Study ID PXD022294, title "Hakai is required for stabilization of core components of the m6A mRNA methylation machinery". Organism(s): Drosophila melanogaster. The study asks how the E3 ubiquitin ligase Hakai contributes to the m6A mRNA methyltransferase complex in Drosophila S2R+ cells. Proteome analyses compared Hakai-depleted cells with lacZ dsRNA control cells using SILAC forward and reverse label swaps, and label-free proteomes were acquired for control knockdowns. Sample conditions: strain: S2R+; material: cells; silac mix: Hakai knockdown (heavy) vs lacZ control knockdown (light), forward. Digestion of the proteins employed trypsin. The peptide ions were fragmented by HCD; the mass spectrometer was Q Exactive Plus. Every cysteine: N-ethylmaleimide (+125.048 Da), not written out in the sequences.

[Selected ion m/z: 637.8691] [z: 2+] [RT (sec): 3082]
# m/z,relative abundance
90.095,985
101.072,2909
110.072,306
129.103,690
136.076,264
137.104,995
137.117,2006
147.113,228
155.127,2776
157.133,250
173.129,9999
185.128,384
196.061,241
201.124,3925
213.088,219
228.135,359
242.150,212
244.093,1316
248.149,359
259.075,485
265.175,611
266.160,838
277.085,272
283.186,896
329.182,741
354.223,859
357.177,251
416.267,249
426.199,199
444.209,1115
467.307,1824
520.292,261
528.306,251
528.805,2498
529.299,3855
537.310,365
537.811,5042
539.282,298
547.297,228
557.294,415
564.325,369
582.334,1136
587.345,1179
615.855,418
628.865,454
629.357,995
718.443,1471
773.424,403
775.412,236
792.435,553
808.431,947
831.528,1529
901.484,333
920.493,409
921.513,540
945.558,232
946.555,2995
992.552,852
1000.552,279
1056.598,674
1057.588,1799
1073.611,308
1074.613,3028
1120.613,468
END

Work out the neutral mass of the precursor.
1273.724 Da, the result of (m/z minus 1.00728) times 2.

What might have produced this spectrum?
  TVQDLK[Label:13C(6)15N(2)]DLAQK[Label:13C(6)15N(2)] | very strong, 99%

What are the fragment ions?
a2 (173.129); y9++ (537.811); b2 (201.124); y9-NH3++ (529.299); y9 (1074.613); y8 (946.555); Q immonium (101.072); y1 (155.127); y9-H2O++ (528.805); y1-H2O (137.117); y4 (467.307); y9-NH3 (1057.588); y7 (831.528); y6 (718.443); int QD (244.093); y10++ (587.345); y5 (582.334); b4 (444.209); parent-NH3++ (629.357); b7 (808.431); y2 (283.186); y3 (354.223); b9 (992.552); y2-NH3 (266.160); b3 (329.182); y9-H2O (1056.598); y2-H2O (265.175); b8 (921.513); b10 (1120.613); parent-H2O++ (628.865); b5 (557.294); int LA (185.128); y5-H2O (564.325); int VQ (228.135); b5-H2O (539.282); int QDL (357.177); int LA-CO (157.133); y7++ (416.267); b4-H2O (426.199)

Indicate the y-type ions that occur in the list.
y1, y2, y3, y4, y5, y6, y7, y8, y9 and y10.